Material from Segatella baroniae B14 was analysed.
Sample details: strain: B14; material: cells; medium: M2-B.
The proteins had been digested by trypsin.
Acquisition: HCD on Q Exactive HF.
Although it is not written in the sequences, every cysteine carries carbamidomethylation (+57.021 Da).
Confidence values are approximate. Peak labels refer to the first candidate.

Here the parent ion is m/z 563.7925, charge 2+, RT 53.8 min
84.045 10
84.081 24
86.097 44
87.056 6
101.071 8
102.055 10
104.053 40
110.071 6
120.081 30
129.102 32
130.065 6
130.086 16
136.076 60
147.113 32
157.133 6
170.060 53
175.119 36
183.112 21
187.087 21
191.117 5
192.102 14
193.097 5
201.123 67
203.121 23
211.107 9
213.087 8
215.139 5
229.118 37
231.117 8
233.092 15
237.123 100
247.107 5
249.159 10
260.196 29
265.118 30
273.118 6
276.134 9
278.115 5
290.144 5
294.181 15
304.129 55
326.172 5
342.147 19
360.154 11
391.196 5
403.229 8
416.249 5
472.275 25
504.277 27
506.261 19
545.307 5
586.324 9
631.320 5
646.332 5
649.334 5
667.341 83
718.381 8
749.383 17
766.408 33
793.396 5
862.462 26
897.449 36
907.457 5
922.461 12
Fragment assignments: 84.081 K-NH3 immonium, 86.097 L/I immonium, 87.056 N immonium, 129.102 y1-H2O, 130.086 y1-NH3, 136.076 Y immonium, 147.113 y1, 237.123 a2, 247.107 b2-H2O, 260.196 y2, 265.118 b2, 326.172 int(PDL), 391.196 int(LYN), 472.275 y4, 586.324 y5, 749.383 y6, 862.462 y7
Putative IDs:
1. TYLYNPDLK [firm]
Calculated mass: 1125.5706 Da
Precursor mass error: -0.2 ppm
Residues the ladder does not order: T1-Y2, P6-D7